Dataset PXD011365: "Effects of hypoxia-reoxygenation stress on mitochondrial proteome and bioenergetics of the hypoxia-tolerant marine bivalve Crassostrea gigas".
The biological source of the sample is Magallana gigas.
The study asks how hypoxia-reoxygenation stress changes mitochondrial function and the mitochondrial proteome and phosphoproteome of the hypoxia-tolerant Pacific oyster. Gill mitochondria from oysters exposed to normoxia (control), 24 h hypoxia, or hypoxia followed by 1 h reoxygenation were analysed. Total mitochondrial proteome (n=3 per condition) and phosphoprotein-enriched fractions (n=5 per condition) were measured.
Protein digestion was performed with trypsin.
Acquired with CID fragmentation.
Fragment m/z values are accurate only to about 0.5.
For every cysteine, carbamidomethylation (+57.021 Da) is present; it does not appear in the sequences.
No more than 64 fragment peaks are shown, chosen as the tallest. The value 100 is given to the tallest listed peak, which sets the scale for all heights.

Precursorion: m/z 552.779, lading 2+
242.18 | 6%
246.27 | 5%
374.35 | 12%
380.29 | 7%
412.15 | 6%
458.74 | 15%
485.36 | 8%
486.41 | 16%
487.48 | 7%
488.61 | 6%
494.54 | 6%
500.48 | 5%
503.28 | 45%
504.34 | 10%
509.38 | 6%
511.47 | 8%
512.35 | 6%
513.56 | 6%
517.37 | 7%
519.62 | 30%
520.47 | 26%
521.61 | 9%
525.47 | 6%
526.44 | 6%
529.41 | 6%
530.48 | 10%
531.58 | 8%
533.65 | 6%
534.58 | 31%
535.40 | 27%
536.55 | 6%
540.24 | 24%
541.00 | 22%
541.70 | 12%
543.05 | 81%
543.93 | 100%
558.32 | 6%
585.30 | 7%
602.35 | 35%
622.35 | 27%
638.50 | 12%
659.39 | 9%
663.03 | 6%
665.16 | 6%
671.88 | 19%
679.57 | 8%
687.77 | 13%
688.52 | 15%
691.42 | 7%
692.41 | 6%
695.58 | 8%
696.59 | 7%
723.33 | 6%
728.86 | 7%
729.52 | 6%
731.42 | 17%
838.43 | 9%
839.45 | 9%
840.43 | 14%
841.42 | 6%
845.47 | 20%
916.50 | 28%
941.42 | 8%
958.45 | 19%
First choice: STANEVEQVK
Match confidence: confident
Theoretical neutral mass: 1103.5459 Da
Share of listed intensity explained: 35%
Backbone bonds with an ion: 8 of 9
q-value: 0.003
Precursor neutral mass: 1103.543 Da
Specificity: one end was not made by the enzyme
Order not fixed by the main ion series: V6-E7
Interpreted peaks: 543.93 (precursor-H2O++); 503.28 (y4+ or b5+); 602.35 (y5+); 916.50 (y8+); 845.47 (y7+); 958.45 (b9+); 731.42 (y6+); 458.74 (y8++); 374.35 (y3+); 941.42 (b9-NH3+); 485.36 (y4-H2O+ or b5-H2O+); 509.38 (y9++); 242.18 (b3-H2O+); 246.27 (y2+)